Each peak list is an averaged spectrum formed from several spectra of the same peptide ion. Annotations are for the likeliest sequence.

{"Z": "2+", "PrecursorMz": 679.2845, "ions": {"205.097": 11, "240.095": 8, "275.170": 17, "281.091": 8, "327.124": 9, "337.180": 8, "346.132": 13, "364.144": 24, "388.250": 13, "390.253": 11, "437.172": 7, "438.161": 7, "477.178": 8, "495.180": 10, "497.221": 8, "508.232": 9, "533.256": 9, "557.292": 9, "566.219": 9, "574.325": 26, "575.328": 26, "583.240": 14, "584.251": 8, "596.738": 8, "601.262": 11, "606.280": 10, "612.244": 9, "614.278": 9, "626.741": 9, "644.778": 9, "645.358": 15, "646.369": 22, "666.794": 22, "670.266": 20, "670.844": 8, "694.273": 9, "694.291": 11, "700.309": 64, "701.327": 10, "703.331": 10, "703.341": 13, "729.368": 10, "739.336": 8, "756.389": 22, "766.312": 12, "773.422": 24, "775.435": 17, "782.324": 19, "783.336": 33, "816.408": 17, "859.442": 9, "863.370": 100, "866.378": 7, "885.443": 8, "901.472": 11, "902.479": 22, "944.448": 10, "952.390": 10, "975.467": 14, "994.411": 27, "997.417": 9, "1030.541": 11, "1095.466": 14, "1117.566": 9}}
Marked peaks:
700.309 → y6
863.370 → y7 +Y
994.411 → y8 +M
1095.466 → y9 +T
364.144 → b3 +FDT
495.180 → b4 +M
596.738 → y10-H2O 2+
346.132 → b3-H2O
477.178 → b4-H2O
670.266 → precursor-H2O 2+
First choice: FDTMYSYTDSK
How sure: fairly high, 90%
Modifications: none; Molecular formula: C60H84N12O22S; Share of listed intensity explained: 30%; Order taken from the database: F1-D2, S6-K11

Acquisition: The biological source of the sample is Zea mays. Fragmentation was carried out by CID.